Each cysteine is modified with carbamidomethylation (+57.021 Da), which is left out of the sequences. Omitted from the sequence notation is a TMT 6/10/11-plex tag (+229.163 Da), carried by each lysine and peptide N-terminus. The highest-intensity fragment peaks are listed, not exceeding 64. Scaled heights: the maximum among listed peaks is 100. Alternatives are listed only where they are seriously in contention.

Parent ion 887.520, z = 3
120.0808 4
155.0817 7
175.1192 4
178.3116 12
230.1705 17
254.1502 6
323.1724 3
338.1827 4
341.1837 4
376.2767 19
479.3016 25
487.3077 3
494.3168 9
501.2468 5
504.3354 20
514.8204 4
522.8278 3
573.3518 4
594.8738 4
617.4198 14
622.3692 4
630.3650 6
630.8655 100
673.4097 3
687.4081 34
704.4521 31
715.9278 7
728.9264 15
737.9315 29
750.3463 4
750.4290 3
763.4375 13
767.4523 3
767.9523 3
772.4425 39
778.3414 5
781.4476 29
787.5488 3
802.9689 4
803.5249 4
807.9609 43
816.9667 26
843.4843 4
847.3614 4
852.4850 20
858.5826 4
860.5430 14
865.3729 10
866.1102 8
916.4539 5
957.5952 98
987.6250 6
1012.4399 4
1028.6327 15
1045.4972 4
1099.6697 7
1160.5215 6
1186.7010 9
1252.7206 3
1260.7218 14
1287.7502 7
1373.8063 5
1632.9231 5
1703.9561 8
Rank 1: SKLAEGTDITSAAPGVSLQK - 99%
Intensity explained: 84%
Cleavages seen: 17 of 19
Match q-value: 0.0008
Measured neutral mass: 2659.538 Da
Peptide ends: one end was not made by the enzyme
Residues the ladder does not order: S1-L3
Assigned peaks: 155.0817 internal PG, 230.1705 whole tag, 254.1502 internal PGV, 341.1837 internal PGVS, 376.2767 y1, 479.3016 y7++, 487.3077 y2-NH3, 494.3168 b5++, 504.3354 y2, 514.8204 y8++, 522.8278 b6++, 573.3518 b7++, 617.4198 y3, 630.8655 b8++, 687.4081 b9++, 704.4521 y4, 728.9264 b10-H2O++, 737.9315 b10++, 772.4425 b11-H2O++, 781.4476 b11++, 787.5488 b3, 803.5249 y5, 807.9609 b12-H2O++, 816.9667 b12++, 843.4843 b13-H2O++, 852.4850 b13++, 858.5826 b4, 860.5430 y6, 957.5952 y7, 987.6250 b5, 1028.6327 y8, 1099.6697 y9, 1186.7010 y10, 1260.7218 b8, 1287.7502 y11, 1373.8063 b9, 1632.9231 b12, 1703.9561 b13

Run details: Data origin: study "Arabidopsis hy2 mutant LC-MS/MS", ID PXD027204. Sample from Arabidopsis thaliana. Conditions of this sample: strain: Col-4; material: seedlings; genotype: wild type; medium: half-strength Murashige and Skoog, 1% sucrose, agar; fraction: 5. Digestion: trypsin. How were the spectra acquired? On Orbitrap Fusion Lumos, using HCD.